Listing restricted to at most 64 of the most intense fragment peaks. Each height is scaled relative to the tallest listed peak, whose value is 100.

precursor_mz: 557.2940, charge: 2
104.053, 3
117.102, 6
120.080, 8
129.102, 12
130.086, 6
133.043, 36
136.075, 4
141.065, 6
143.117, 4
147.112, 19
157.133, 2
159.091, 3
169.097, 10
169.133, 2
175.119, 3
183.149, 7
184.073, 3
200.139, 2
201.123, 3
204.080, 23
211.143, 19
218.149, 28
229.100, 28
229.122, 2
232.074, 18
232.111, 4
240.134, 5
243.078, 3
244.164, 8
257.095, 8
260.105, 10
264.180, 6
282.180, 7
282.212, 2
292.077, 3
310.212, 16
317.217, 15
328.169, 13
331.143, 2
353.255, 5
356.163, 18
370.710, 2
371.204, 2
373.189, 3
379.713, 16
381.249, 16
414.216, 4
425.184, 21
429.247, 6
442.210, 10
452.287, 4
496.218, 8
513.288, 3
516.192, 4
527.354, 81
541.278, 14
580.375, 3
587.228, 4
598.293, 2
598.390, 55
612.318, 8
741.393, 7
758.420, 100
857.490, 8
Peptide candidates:
* C[Pyro-carbamidomethyl]LVC[Carbamidomethyl]APLVAK - 0.75
* another sequence or form - 0.25
Assigned peaks: 758.420 (y7), 527.354 (y5), 598.390 (y6), 133.043 (immonium C(cam)), 218.149 (y2), 229.100 (a2), 204.080 (internal-C[Carbamidomethyl]A-CO), 147.112 (y1), 211.143 (internal-PL), 356.163 (b3), 232.074 (internal-C[Carbamidomethyl]A), 381.249 (internal-APLV), 379.713 (y7(2+)), 310.212 (internal-PLV), 317.217 (y3), 328.169 (a3), 129.102 (y1-H2O), 442.210 (internal-C[Carbamidomethyl]APL), 169.097 (internal-AP), 260.105 (internal-VC[Carbamidomethyl]), 857.490 (y8), 257.095 (b2), 282.180 (internal-APL), 183.149 (internal-PL-CO), 741.393 (y7-NH3), 429.247 (y8(2+)), 130.086 (y1-NH3), 264.180 (y5(2+)), 516.192 (b4), 587.228 (b5), 232.111 (internal-VC[Carbamidomethyl]-CO), 373.189 (internal-LVC[Carbamidomethyl]), 201.123 (y2-NH3), 200.139 (y2-H2O), 331.143 (internal-VC[Carbamidomethyl]A), 371.204 (y7-NH3(2+))

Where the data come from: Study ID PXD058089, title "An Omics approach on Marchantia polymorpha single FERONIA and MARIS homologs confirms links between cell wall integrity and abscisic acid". The sample was obtained from Marchantia polymorpha. The sample: run type: fraction series; material: thallus with rhizoids; pooled conditions: Tak-1, Tak-2, Mpfer-1, Mpmri-1; extract: strong cation exchange fractionation; fraction: SCX fraction 6. The digestion used trypsin. The mass spectrometer used was Q Exactive Plus, with HCD as the fragmentation method.